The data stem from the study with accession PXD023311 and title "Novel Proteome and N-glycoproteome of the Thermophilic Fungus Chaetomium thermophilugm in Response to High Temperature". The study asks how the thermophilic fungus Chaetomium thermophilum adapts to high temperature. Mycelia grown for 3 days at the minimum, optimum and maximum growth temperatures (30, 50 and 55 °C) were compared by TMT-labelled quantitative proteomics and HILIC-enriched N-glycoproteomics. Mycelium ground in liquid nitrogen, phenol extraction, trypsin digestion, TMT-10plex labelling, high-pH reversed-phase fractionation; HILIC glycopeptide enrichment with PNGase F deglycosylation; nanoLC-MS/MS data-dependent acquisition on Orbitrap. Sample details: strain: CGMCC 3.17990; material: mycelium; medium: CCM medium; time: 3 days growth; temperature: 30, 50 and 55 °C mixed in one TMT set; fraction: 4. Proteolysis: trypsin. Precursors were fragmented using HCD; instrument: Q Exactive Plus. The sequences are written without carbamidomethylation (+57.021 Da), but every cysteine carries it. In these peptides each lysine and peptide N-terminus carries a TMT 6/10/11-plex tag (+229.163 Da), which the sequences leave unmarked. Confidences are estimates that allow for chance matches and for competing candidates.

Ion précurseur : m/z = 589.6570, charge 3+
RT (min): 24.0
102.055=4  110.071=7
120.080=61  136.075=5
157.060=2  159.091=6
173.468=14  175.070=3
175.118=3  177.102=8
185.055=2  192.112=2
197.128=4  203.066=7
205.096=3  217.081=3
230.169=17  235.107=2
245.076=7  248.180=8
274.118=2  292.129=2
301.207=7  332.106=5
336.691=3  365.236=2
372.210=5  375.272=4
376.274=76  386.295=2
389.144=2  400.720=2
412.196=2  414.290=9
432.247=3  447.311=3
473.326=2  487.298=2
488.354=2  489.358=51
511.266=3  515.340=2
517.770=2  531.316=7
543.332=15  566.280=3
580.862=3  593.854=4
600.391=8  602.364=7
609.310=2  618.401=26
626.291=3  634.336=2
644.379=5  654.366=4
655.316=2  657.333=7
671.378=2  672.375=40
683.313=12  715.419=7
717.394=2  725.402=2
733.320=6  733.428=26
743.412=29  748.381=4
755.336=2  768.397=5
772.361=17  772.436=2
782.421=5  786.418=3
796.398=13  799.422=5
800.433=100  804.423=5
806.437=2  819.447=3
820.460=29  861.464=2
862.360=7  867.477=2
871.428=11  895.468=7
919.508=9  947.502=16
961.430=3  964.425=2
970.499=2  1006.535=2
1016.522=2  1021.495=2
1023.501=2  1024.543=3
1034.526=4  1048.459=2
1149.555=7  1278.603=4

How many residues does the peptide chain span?
Residue count: 12.

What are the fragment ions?
376.274 (y1+ +K); 489.358 (y2+ +L); 618.401 (y3+ +E); 733.428 (y4+ +D); 820.460 (y5+ +S); 1024.543 (y7+ +GF); 301.207 (b1+ +A); 414.290 (b2+ +I); 543.332 (b3+ +E); 672.375 (b4+ +E); 743.412 (b5+ +A); 800.433 (b6+ +G); 947.502 (b7+ +F); 1034.526 (b8+ +S); 1149.555 (b9+ +D); 1278.603 (b10+ +E); 600.391 (y3-H2O+); 715.419 (y4-H2O+); 1006.535 (y7-H2O+); 654.366 (b4-H2O+); 725.402 (b5-H2O+); 782.421 (b6-H2O+); 1016.522 (b8-H2O+); 386.295 (a2+); 515.340 (a3+); 644.379 (a4+); 772.436 (a6+); 919.508 (a7+); 175.070 (internal-SD-CO); 177.102 (internal-GF-CO); 185.055 (internal-SD-H2O); 203.066 (internal-SD); 205.096 (internal-GF); 217.081 (internal-DE-CO); 235.107 (internal-FS); 245.076 (internal-DE); 274.118 (internal-GFS-H2O); 292.129 (internal-GFS); 332.106 (internal-SDE); 102.055 (imm E); 120.080 (imm F); 230.169 (cleaved tag)

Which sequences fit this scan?
AIEEAGFSDELK
Probability: 0.99

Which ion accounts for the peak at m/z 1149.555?
The signal at m/z 1149.555 corresponds to b9+, namely the first 9 residues (AIEEAGFSD), charge 1+.